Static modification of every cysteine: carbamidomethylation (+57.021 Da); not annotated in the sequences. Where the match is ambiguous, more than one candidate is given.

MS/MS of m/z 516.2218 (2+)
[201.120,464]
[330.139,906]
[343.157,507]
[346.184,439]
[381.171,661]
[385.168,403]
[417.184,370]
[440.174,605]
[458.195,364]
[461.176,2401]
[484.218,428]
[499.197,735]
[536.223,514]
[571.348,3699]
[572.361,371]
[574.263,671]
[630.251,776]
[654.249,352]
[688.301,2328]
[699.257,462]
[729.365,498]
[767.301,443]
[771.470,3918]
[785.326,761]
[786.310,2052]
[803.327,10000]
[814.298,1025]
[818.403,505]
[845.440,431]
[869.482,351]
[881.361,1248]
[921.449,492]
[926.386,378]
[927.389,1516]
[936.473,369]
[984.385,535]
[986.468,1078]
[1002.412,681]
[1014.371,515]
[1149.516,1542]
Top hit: DIDNLMSSH (confidence 99%)
Modified residues: none; Monoisotopic mass: 1030.4390 Da; Precursor mass error: -9.6 ppm; Explained intensity: 45%; Cleavages seen: 5 of 8; Species: Periconia digitata; Precursor neutral mass: 1030.429 Da; Specificity: one end was not made by the enzyme
Fragment annotation:
ion	m/z
a2	201.120
y3	330.139
internal-IDN	343.157
b4-H2O	440.174
y4	461.176
y5	574.263
y6	688.301
y7-H2O	785.326
y7-NH3	786.310
y7	803.327

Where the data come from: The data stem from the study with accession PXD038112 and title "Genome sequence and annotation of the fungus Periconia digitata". Species of origin: Periconia digitata. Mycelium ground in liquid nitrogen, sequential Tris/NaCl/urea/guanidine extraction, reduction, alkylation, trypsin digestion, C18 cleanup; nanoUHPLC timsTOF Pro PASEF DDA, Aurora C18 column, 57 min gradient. Sample details: strain: Y3 (CNCM I-4278); material: mycelium. Digestion was done with trypsin. Acquisition instrument: timsTOF Pro.